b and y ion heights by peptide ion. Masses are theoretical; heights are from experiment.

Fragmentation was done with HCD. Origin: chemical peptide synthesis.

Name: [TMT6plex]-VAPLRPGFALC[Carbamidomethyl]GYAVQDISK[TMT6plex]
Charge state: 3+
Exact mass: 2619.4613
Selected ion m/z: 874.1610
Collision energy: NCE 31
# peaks
1) 1369.698;10% [y10]
2) 1209.668;14% [y9]
3) 1152.646;5% [y8]
4) 1146.622;43% [y19(2+)]
5) 1123.104;10% [b19(2+)]
6) 1111.104;33% [y18(2+)]
7) 1079.588;19% [b18(2+)]
8) 1023.046;95% [b17(2+)]
9) 989.583;29% [y7]
10) 965.532;29% [b16(2+)]
11) 918.546;38% [y6]
12) 901.503;57% [b15(2+)]
13) 851.969;71% [b14(2+)]
14) 819.477;76% [y5]
15) 816.450;57% [b13(2+)]
16) 766.514;10% [b5]
17) 734.918;19% [b12(2+)]
18) 706.408;10% [b11(2+)]
19) 691.419;62% [y4]
20) 626.392;14% [b10(2+)]
21) 610.413;5% [b4]
22) 576.392;100% [y3]
23) 569.850;5% [b9(2+)]
24) 463.308;76% [y2]
25) 400.276;43% [b2]
26) 383.760;19% [b5(2+)]
27) 376.276;52% [y1]
28) 329.239;48% [b1]

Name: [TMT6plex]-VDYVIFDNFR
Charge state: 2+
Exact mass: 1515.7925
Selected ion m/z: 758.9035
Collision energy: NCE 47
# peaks
1) 1188.568;1% [y9]
2) 1081.577;2% [b7]
3) 1073.542;5% [y8]
4) 910.478;1% [y7]
5) 819.481;7% [b5]
6) 811.410;3% [y6]
7) 706.397;28% [b4]
8) 698.326;3% [y5]
9) 607.329;48% [b3]
10) 551.257;3% [y4]
11) 444.266;100% [b2]
12) 436.230;56% [y3]
13) 329.239;19% [b1]
14) 322.187;13% [y2]
15) 175.119;52% [y1]

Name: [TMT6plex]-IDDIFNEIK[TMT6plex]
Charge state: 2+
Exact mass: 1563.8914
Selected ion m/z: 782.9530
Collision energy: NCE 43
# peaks
1) 1076.546;3% [b7]
2) 992.598;1% [y6]
3) 947.504;6% [b6]
4) 879.514;3% [y5]
5) 833.461;7% [b5]
6) 732.445;4% [y4]
7) 686.392;14% [b4]
8) 618.402;4% [y3]
9) 573.308;100% [b3]
10) 489.360;13% [y2]
11) 458.281;32% [b2]
12) 376.276;31% [y1]
13) 343.254;18% [b1]

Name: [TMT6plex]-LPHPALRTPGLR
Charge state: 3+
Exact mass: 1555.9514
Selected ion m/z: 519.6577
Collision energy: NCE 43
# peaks
1) 980.600;6% [y9]
2) 745.456;3% [b5]
3) 691.927;2% [b11(2+)]
4) 635.385;7% [b10(2+)]
5) 607.859;33% [y11(2+)]
6) 577.366;43% [b3]
7) 559.333;5% [y10(2+)]
8) 543.325;12% [y5]
9) 507.824;4% [b7(2+)]
10) 490.804;24% [y9(2+)]
11) 442.277;23% [y4]
12) 440.307;23% [b2]
13) 429.774;2% [b6(2+)]
14) 406.759;1% [y7(2+)]
15) 373.232;11% [b5(2+)]
16) 350.217;2% [y6(2+)]
17) 343.254;100% [b1]
18) 337.713;4% [b4(2+)]
19) 289.187;19% [b3(2+)]
20) 288.203;3% [y2]
21) 175.119;61% [y1]

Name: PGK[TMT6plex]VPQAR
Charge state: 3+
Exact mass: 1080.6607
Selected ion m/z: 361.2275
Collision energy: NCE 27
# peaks
1) 611.408;3% [b4]
2) 570.336;5% [y5]
3) 512.339;16% [b3]
4) 492.811;42% [y7(2+)]
5) 471.267;100% [y4]
6) 464.301;9% [y6(2+)]
7) 374.215;6% [y3]
8) 354.734;2% [b5(2+)]
9) 306.208;23% [b4(2+)]
10) 256.673;69% [b3(2+)]
11) 246.156;2% [y2]
12) 236.137;12% [y4(2+)]
13) 175.119;5% [y1]
14) 155.081;12% [b2]

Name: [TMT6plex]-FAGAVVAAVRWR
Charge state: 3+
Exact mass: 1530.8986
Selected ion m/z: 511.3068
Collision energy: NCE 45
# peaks
1) 1155.675;3% [y11]
2) 1084.637;2% [y10]
3) 1027.616;1% [y9]
4) 956.579;2% [y8]
5) 916.545;1% [b8]
6) 857.510;6% [y7]
7) 845.508;2% [b7]
8) 774.471;6% [b6]
9) 758.442;9% [y6]
10) 687.405;7% [y5]
11) 675.403;41% [b5]
12) 616.368;3% [y4]
13) 586.361;3% [b10(2+)]
14) 578.341;11% [y11(2+)]
15) 576.334;100% [b4]
16) 542.822;4% [y10(2+)]
17) 517.299;2% [y3]
18) 514.312;2% [y9(2+)]
19) 505.297;56% [b3]
20) 478.793;3% [y8(2+)]
21) 448.276;12% [b2]
22) 429.259;5% [y7(2+)]
23) 379.725;5% [y6(2+)]
24) 377.239;15% [b1]
25) 361.198;14% [y2]
26) 344.206;1% [y5(2+)]
27) 308.688;2% [y4(2+)]
28) 175.119;37% [y1]

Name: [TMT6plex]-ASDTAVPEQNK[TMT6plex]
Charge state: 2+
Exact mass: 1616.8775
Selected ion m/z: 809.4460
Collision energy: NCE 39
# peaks
1) 1115.626;10% [y8]
2) 1014.578;5% [y7]
3) 943.541;11% [y6]
4) 844.473;100% [y5]
5) 774.419;56% [b6]
6) 747.420;7% [y4]
7) 675.351;78% [b5]
8) 618.377;16% [y3]
9) 604.314;26% [b4]
10) 503.266;52% [b3]
11) 490.319;19% [y2]
12) 388.239;7% [b2]
13) 376.276;24% [y1]
14) 301.207;12% [b1]

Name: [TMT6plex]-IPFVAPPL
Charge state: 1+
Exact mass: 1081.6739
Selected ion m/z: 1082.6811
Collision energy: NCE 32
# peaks
1) 757.481;34% [b5]
2) 740.434;4% [y7]
3) 686.444;29% [b4]
4) 587.375;21% [b3]
5) 496.313;1% [y5]
6) 440.307;5% [b2]
7) 397.245;3% [y4]
8) 343.254;100% [b1]
9) 326.207;59% [y3]
10) 229.155;16% [y2]

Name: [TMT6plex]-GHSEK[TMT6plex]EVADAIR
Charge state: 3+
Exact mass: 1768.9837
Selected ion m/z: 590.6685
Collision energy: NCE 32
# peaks
1) 798.443;24% [b11(2+)]
2) 742.407;27% [y11(2+)]
3) 741.901;36% [b10(2+)]
4) 706.383;100% [b9(2+)]
5) 673.878;9% [y10(2+)]
6) 648.869;7% [b8(2+)]
7) 644.373;7% [y6]
8) 640.325;4% [b4]
9) 630.361;2% [y9(2+)]
10) 613.351;9% [b7(2+)]
11) 565.840;11% [y8(2+)]
12) 563.816;11% [b6(2+)]
13) 545.304;2% [y5]
14) 499.295;2% [b5(2+)]
15) 424.251;4% [b2]
16) 359.240;51% [y3]
17) 287.192;4% [b1]
18) 175.119;29% [y1]

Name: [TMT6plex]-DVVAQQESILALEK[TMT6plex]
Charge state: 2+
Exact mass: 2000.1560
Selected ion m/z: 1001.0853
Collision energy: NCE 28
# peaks
1) 1656.973;13% [y13]
2) 1625.895;20% [b13]
3) 1557.905;26% [y12]
4) 1496.852;19% [b12]
5) 1458.837;57% [y11]
6) 1387.799;26% [y10]
7) 1383.768;30% [b11]
8) 1312.731;33% [b10]
9) 1259.741;37% [y9]
10) 1199.647;29% [b9]
11) 1131.682;33% [y8]
12) 1086.563;17% [b8]
13) 1002.640;49% [y7]
14) 999.531;41% [b7]
15) 915.608;14% [y6]
16) 870.488;35% [b6]
17) 802.524;55% [y5]
18) 742.430;51% [b5]
19) 689.440;53% [y4]
20) 618.402;41% [y3]
21) 614.371;72% [b4]
22) 543.334;100% [b3]
23) 505.318;52% [y2]
24) 444.266;59% [b2]
25) 376.276;82% [y1]
26) 345.197;44% [b1]

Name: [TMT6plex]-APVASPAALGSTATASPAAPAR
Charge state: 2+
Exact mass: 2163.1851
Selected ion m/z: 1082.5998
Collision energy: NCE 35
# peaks
1) 1863.992;54% [y21]
2) 1766.940;5% [y20]
3) 1667.871;24% [y19]
4) 1596.834;35% [y18]
5) 1582.864;3% [b16]
6) 1509.802;89% [y17]
7) 1412.749;11% [y16]
8) 1341.712;19% [y15]
9) 1323.747;3% [b13]
10) 1270.675;24% [y14]
11) 1252.710;3% [b12]
12) 1157.591;41% [y13]
13) 1151.662;3% [b11]
14) 1100.569;11% [y12]
15) 1013.537;8% [y11]
16) 1007.609;11% [b9]
17) 932.500;3% [y21(2+)]
18) 912.490;11% [y10]
19) 894.525;16% [b8]
20) 841.453;8% [y9]
21) 823.488;11% [b7]
22) 755.405;3% [y17(2+)]
23) 740.405;8% [y8]
24) 669.368;11% [y7]
25) 655.398;38% [b5]
26) 582.336;19% [y6]
27) 568.366;49% [b4]
28) 497.328;32% [b3]
29) 414.246;8% [y4]
30) 398.260;14% [b2]
31) 343.209;16% [y3]
32) 301.207;100% [b1]
33) 175.119;14% [y1]

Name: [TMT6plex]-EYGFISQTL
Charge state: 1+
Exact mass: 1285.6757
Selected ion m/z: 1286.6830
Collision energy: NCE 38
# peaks
1) 1054.541;5% [b7]
2) 926.482;10% [b6]
3) 839.450;21% [b5]
4) 726.366;92% [b4]
5) 579.298;100% [b3]
6) 522.276;37% [b2]
7) 359.213;82% [b1]
8) 233.150;2% [y2]
9) 132.102;1% [y1]

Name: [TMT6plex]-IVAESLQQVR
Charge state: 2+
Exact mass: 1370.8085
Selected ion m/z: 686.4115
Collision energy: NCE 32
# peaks
1) 1197.704;14% [b9]
2) 1098.636;17% [b8]
3) 1029.569;100% [y9]
4) 970.577;25% [b7]
5) 930.500;52% [y8]
6) 859.463;19% [y7]
7) 842.518;28% [b6]
8) 730.421;43% [y6]
9) 729.434;38% [b5]
10) 643.389;10% [y5]
11) 642.402;33% [b4]
12) 530.305;6% [y4]
13) 513.360;17% [b3]
14) 442.323;35% [b2]
15) 402.246;5% [y3]
16) 343.254;66% [b1]
17) 274.187;4% [y2]
18) 175.119;34% [y1]